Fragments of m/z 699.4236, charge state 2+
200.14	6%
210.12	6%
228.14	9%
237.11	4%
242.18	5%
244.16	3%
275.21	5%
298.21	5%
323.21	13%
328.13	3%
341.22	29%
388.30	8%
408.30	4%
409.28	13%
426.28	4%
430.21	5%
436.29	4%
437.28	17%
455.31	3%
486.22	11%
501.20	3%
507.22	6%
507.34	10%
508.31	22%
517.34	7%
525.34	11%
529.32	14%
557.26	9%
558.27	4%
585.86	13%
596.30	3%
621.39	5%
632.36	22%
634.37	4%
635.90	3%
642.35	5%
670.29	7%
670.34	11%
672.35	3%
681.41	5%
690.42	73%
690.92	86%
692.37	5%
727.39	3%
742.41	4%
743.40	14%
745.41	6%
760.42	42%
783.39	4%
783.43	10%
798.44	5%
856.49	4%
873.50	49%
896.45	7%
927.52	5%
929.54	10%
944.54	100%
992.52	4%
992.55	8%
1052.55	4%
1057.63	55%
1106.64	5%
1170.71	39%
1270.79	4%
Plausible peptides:
1. QVILALQDELKK (99%)
Mods: none
Formula: C63H112N16O19
Calculated mass: 1396.8290 Da
Error: +2.6 ppm
Intensity explained: 77%
Bonds covered: 9 of 11
Order not shown by the fragments: Q1-V2
Identified fragments:
200.14	6% (a2)
210.12	6% (b2-H2O)
228.14	9% (b2)
237.11	4% (?)
242.18	5% (internal LK)
244.16	3% (?)
275.21	5% (y2)
298.21	5% (internal ILA)
323.21	13% (b3-H2O)
328.13	3% (?)
341.22	29% (b3)
388.30	8% (y3)
408.30	4% (?)
409.28	13% (?)
426.28	4% (?)
430.21	5% (?)
436.29	4% (b4-H2O)
437.28	17% (b4-NH3)
455.31	3% (?)
486.22	11% (internal LQDE)
501.20	3% (?)
507.22	6% (?)
507.34	10% (?)
508.31	22% (b5-NH3)
517.34	7% (y4)
525.34	11% (b5)
529.32	14% (y9^2)
557.26	9% (?)
558.27	4% (?)
585.86	13% (y10^2)
596.30	3% (?)
621.39	5% (b6-NH3)
632.36	22% (y5)
634.37	4% (?)
635.90	3% (?)
642.35	5% (?)
670.29	7% (?)
670.34	11% (?)
672.35	3% (?)
681.41	5% (?)
690.42	73% (precursor-H2O^2)
690.92	86% (precursor-NH3^2)
692.37	5% (?)
727.39	3% (?)
742.41	4% (y6-H2O)
743.40	14% (?)
745.41	6% (?)
760.42	42% (y6)
783.39	4% (?)
783.43	10% (?)
798.44	5% (?)
856.49	4% (?)
873.50	49% (y7)
896.45	7% (?)
927.52	5% (y8-NH3)
929.54	10% (?)
944.54	100% (y8)
992.52	4% (?)
992.55	8% (b9-H2O)
1052.55	4% (?)
1057.63	55% (y9)
1106.64	5% (?)
1170.71	39% (y10)
1270.79	4% (?)

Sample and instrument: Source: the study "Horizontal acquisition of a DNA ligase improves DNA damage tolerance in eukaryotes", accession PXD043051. Sample: Adineta vaga. Protein digestion was performed with trypsin. Acquisition instrument: timsTOF Pro.